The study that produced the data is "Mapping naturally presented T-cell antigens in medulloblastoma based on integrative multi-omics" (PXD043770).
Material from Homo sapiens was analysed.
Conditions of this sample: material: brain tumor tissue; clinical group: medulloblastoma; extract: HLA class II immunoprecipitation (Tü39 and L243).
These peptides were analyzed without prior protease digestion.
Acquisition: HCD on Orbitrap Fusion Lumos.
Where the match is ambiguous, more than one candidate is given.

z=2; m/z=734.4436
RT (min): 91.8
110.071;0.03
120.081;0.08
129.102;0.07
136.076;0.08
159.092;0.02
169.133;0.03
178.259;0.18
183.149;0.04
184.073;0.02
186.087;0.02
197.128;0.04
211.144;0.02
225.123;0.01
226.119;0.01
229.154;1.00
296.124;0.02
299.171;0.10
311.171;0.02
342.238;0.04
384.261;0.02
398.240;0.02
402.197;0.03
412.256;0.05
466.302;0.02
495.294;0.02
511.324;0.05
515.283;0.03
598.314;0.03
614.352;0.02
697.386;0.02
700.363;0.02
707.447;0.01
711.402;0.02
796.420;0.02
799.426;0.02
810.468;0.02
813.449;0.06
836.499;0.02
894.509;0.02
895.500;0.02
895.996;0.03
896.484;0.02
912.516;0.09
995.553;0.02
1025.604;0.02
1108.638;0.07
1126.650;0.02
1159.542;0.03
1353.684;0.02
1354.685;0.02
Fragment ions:
y2 +PL	229.154
y3 +L	342.238
b3 +LGQ	299.171
b4 +I	412.256
b5 +V	511.324
b8 +SSQ	813.449
b9 +V	912.516
b10 +L	1025.604
b11 +T	1126.650
y2-H2O	211.144
b8-NH3	796.420
b9-H2O	894.509
b9-NH3	895.500
b11-H2O	1108.638
a4	384.261
internal-GQ	186.087
internal-GQIV	398.240
internal-VSSQ	402.197
Proposed peptide: LGQIVSSQVLTLPL (99%)
Modified residues: none | Calculated monoisotopic mass: 1466.8708 Da | Bond coverage: 8 of 13 | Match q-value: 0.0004 | Protein match: Copine-1 (CPNE1, Q99829) | Protein positions: 101-114 | Taxon: Homo sapiens | Stretches of unproven order: L1-Q3, S6-Q8, P13-L14